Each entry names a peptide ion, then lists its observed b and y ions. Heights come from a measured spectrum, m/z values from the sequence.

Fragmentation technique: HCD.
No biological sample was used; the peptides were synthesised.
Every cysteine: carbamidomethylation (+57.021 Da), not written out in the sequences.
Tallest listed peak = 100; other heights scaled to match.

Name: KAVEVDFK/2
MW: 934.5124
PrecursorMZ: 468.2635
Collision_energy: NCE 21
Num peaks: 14
147.113 6 y1
200.139 4 b2
294.181 100 y2
299.208 3 b3
368.697 1 y6++
409.208 2 y3
428.250 2 b4
508.277 4 y4
527.319 2 b5
637.319 5 y5
642.346 76 b6
736.388 16 y6
789.414 4 b7
807.425 29 y7

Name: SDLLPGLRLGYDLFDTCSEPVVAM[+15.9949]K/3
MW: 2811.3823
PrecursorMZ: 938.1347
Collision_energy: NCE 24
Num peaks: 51
147.113 4 y1
203.066 5 b2
294.148 9 y2
316.150 100 b3
330.691 3 y6++
365.185 27 y3
429.234 27 b4
464.254 14 y4
518.744 5 y9++
526.287 1 b5
563.322 1 y5
569.268 5 y10++
583.309 1 b6
626.781 1 y11++
650.848 4 b12++
660.375 36 y6
696.393 1 b7
700.315 3 y12++
707.390 4 b13++
780.925 2 b14++
789.417 9 y7
838.438 1 b15++
852.494 3 b8
876.450 19 y8
888.962 4 b16++
965.578 2 b9
968.977 2 b17++
1022.599 1 b10
1036.480 11 y9
1059.006 2 y18++
1077.015 2 b19++
1115.548 1 y19++
1125.541 1 b20++
1137.528 9 y10
1144.058 3 y20++
1175.075 2 b21++
1185.663 2 b11
1192.585 70 y21++
1224.609 3 b22++
1249.127 3 y22++
1252.555 11 y11
1260.128 1 b23++
1300.690 4 b12
1305.669 1 y23++
1333.646 1 b24++
1399.623 4 y12
1413.774 6 b13
1512.707 1 y13
1560.842 3 b14
1675.869 3 b15
1776.917 1 b16

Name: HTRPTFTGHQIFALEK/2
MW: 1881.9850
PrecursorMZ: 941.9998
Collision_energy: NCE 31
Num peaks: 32
147.113 7 y1
239.114 5 b2
276.155 10 y2
389.239 14 y3
395.215 9 b3
460.277 17 y4
518.260 19 b9++
582.289 100 b10++
593.315 2 b5
607.345 19 y5
638.831 51 b11++
712.365 44 b12++
720.429 7 y6
740.384 4 b6
747.884 54 b13++
804.426 17 b14++
822.946 1 y14++
841.432 3 b7
848.488 2 y7
868.947 16 b15++
873.470 2 y15++
898.453 9 b8
985.547 1 y8
1035.512 17 b9
1042.568 1 y9
1143.616 1 y10
1163.570 9 b10
1276.655 9 b11
1423.723 6 b12
1488.785 5 y13
1494.760 5 b13
1607.844 2 b14

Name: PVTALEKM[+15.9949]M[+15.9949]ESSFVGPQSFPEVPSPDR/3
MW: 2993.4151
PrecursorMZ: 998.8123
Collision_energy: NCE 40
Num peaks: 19
175.119 71 y1
197.128 36 b2
298.176 25 b3
369.213 24 b4
387.199 14 y3
482.297 10 b5
517.256 6 b9++
571.283 66 y5
581.778 7 b10++
611.340 16 b6
670.352 42 y6
799.394 13 y7
896.447 100 y8
1043.516 23 y9
1130.548 35 y10
1258.606 11 y11
1355.659 18 y12
1412.680 34 y13
1511.749 9 y14

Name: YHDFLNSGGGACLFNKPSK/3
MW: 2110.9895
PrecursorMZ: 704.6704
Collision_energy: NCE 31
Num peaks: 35
147.113 26 y1
234.145 15 y2
301.130 100 b2
331.198 60 y3
416.156 29 b3
417.248 8 y7++
439.196 5 b7++
459.293 16 y4
496.217 9 b9++
497.263 16 y8++
524.728 12 b10++
532.781 9 y9++
560.246 6 b11++
561.292 10 y10++
563.225 13 b4
573.336 23 y5
589.803 9 y11++
618.314 11 y12++
661.830 17 y13++
676.309 17 b5
718.851 18 y14++
720.404 53 y6
775.393 21 y15++
790.352 16 b6
833.488 26 y7
848.927 12 y16++
906.441 43 y17++
934.405 7 b8
993.519 27 y8
1048.448 14 b10
1119.485 13 b11
1178.599 10 y11
1235.620 10 y12
1279.516 7 b12
1392.600 5 b13

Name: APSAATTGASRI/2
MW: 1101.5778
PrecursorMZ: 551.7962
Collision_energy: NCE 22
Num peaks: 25
132.102 2 y1
169.097 29 b2
256.129 28 b3
288.203 9 y2
327.166 43 b4
353.198 1 y7++
375.235 17 y3
388.717 1 y8++
398.203 69 b5
446.272 17 y4
467.751 6 y10++
486.249 48 b11++
499.251 30 b6
503.294 89 y5
516.278 47 y11++
600.299 16 b7
604.341 65 y6
657.320 5 b8
705.389 100 y7
728.357 6 b9
776.426 58 y8
815.389 3 b10
847.463 26 y9
934.495 18 y10
971.490 2 b11

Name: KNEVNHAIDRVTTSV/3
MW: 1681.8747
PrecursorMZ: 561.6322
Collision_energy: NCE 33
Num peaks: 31
118.086 43 y1
205.118 76 y2
243.145 5 b2
306.166 5 y3
361.683 100 b6++
372.188 5 b3
397.201 35 b7++
407.214 2 y4
453.743 3 b8++
471.256 4 b4
511.257 7 b9++
549.799 12 y10++
585.299 20 b5
589.307 6 b10++
606.820 5 y11++
638.841 3 b11++
656.354 5 y12++
662.383 8 y6
689.365 7 b12++
720.876 7 y13++
722.358 11 b6
739.889 10 b13++
777.410 20 y7
777.897 25 y14++
783.405 13 b14++
793.395 2 b7
890.494 43 y8
906.479 1 b8
961.531 28 y9
1021.506 1 b9
1098.590 2 y10

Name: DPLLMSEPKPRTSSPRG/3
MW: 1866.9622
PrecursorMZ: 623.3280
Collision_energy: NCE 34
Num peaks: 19
213.087 18 b2
326.171 35 b3
329.193 1 y3
416.225 1 y4
429.233 2 y8++
439.255 9 b4
493.281 1 y9++
503.257 1 y5
541.807 41 y10++
570.296 2 b5
604.305 1 y6
606.328 6 y11++
649.844 45 y12++
657.328 1 b6
715.364 100 y13++
771.906 72 y14++
828.448 22 y15++
857.459 1 y8
876.975 1 y16++

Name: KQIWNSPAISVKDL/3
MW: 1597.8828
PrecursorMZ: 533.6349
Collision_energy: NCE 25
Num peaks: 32
132.102 6 y1
247.129 5 y2
257.161 2 b2
278.666 2 b4++
281.166 5 y5++
335.687 6 b5++
337.708 21 y6++
370.245 12 b3
375.224 20 y3
379.203 22 b6++
421.753 100 y8++
427.730 9 b7++
463.248 15 b8++
465.269 11 y9++
474.292 18 y4
519.790 5 b9++
522.290 4 y10++
556.324 7 b4
561.324 90 y5
563.306 6 b10++
615.330 3 y11++
670.367 20 b5
674.408 46 y6
676.888 1 b12++
734.401 10 b13++
745.445 23 y7
757.399 43 b6
842.498 30 y8
925.489 41 b8
929.530 3 y9
1038.573 1 b9
1224.674 1 b11

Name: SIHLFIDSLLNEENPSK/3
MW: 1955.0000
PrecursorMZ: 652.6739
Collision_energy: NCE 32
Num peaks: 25
147.113 6 y1
201.123 6 b2
234.145 8 y2
331.198 64 y3
338.182 27 b3
409.188 2 y7++
413.727 2 b7++
445.241 24 y4
451.266 30 b4
457.243 8 b8++
465.730 3 y8++
513.785 2 b9++
574.283 25 y5
598.335 32 b5
627.348 2 b11++
703.326 30 y6
711.419 21 b6
817.369 100 y7
826.446 26 b7
913.478 55 b8
930.453 36 y8
1026.562 18 b9
1043.537 2 y9
1130.569 2 y10
1139.646 4 b10

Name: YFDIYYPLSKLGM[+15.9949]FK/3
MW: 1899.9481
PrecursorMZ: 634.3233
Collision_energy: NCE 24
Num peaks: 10
147.113 2 y1
311.139 19 b2
426.166 19 b3
518.797 13 y9++
600.328 18 y10++
681.860 32 y11++
738.402 21 y12++
795.915 100 y13++
869.450 20 y14++
1036.586 16 y9

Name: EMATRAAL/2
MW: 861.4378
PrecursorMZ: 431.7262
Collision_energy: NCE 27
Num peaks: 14
132.102 27 y1
203.139 8 y2
261.090 7 b2
274.176 1 y3
301.685 10 y6++
332.127 1 b3
367.205 3 y7++
430.277 15 y4
531.325 36 y5
589.276 1 b5
602.362 100 y6
660.313 1 b6
731.350 4 b7
733.403 5 y7

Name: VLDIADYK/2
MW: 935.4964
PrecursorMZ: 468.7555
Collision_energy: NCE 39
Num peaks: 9
147.113 55 y1
213.160 22 b2
310.176 100 y2
328.187 14 b3
425.203 42 y3
496.240 40 y4
609.324 17 y5
724.351 23 y6
837.435 9 y7